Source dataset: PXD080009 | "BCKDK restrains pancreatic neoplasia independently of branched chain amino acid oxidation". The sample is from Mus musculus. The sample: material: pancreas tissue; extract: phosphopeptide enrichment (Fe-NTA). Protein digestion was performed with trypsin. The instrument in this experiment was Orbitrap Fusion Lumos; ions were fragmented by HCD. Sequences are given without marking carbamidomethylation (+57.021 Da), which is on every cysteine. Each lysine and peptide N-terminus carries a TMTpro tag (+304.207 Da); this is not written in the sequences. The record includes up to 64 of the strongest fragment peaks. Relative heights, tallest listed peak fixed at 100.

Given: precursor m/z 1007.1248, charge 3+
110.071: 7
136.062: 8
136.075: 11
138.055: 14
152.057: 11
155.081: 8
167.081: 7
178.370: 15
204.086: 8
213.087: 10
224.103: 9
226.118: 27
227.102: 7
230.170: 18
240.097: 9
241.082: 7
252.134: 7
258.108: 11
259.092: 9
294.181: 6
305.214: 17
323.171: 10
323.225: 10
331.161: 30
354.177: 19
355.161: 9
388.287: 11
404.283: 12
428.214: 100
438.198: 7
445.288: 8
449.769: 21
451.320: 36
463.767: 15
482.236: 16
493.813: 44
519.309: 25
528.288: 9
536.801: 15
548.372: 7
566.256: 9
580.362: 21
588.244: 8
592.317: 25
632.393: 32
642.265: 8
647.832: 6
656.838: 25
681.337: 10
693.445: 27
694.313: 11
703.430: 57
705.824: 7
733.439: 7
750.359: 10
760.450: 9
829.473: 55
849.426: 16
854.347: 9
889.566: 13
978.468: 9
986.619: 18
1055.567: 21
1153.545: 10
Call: VDLAGS[Phospho]PEQEASGLPDPQQQCPPGAS (confidence 90%)
PTMs: phosphorylation on S6
Calculated mass: 3018.3603 Da
Precursor mass error: -2.5 ppm
Protein: G-protein-signaling modulator 1 (Gpsm1, Q6IR34)
Protein positions: 648-673
Precursor neutral mass: 3018.353 Da
Annotated peaks: 226.118 int. PGA, 252.134 int. PPG, 305.214 intact tag, 323.171 int. PPGA, 331.161 y4, 354.177 int. PQQ, 355.161 int. PEQ, 404.283 b1, 428.214 y5, 438.198 int. PDPQ, 482.236 int. PQQQ, 519.309 b2, 566.256 int. PDPQQ, 588.244 y6, 632.393 b3, 642.265 int. PQQQC, 694.313 int. PDPQQQ, 703.430 b4, 760.450 b5, 829.473 b6-H3PO4, 1055.567 b8-H3PO4, 1153.545 b8